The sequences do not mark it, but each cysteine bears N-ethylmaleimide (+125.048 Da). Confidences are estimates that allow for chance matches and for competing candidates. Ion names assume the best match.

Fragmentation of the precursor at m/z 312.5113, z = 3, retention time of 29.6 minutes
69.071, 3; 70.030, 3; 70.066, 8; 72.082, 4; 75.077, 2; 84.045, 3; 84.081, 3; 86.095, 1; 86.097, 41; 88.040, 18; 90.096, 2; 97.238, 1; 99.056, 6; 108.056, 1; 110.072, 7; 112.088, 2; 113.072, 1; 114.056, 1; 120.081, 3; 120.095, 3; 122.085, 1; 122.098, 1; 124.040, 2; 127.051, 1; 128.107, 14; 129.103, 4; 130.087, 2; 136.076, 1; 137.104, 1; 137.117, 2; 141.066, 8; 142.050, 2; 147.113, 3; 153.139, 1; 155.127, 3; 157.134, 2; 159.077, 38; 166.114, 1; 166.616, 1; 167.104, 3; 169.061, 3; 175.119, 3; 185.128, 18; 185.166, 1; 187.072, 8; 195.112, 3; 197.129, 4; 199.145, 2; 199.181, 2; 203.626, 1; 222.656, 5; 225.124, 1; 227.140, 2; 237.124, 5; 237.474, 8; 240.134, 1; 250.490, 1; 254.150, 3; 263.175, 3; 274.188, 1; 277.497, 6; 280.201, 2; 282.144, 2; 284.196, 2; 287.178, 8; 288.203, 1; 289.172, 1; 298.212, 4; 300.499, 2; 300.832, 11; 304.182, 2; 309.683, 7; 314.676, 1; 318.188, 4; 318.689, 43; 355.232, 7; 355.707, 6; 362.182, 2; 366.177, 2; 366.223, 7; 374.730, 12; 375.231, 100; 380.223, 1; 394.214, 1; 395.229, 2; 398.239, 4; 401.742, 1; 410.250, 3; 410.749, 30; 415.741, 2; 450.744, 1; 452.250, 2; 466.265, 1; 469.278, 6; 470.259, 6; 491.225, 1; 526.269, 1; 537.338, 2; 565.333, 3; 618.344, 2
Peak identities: y1 = 185.13, y2 = 298.21, y3 = 355.23, y4 = 470.26, y5(2+) = 318.69, y6(2+) = 375.23, y6(3+) = 250.49, y7(2+) = 410.75, b2 = 187.07, b4 = 466.27, y2-H2O = 280.20, y4-H2O = 452.25, y5-H2O(2+) = 309.68, y6-H2O(2+) = 366.22, y7-H2O(2+) = 401.74, b2-H2O = 169.06, b3-H2O = 282.14, b4-NH3(2+) = 225.12, a1 = 88.04, a2 = 159.08, internal-IR[Label:13C(6)15N(4)]D = 395.23, L/I immonium = 86.10
Interpretation: DAIR[Label:13C(6)15N(4)]DGLR[Label:13C(6)15N(4)]
Confidence in the match: very high
Mods: a heavy SILAC label on R4 and a heavy SILAC label on R8 | Molecular formula: C25[13C]12H66N6[15N]8O13 | Monoisotopic mass: 934.5099 Da | Explained intensity: 59% | Backbone bonds with an ion: 7 of 7 | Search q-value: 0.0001 | Protein match: Chaperonin containing TCP1 subunit 6 (CCT6, Q9VXQ5) | Residues: 391-398 | Protein's organism: Drosophila melanogaster | Neutral mass: 934.512 Da

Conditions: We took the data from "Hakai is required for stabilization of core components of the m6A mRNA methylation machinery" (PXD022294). Sample origin: Drosophila melanogaster. The sample: strain: S2R+; material: cells; silac mix: Hakai knockdown (heavy) vs lacZ control knockdown (light), forward. The proteins underwent trypsin digestion. Recorded with HCD fragmentation (instrument: Q Exactive Plus).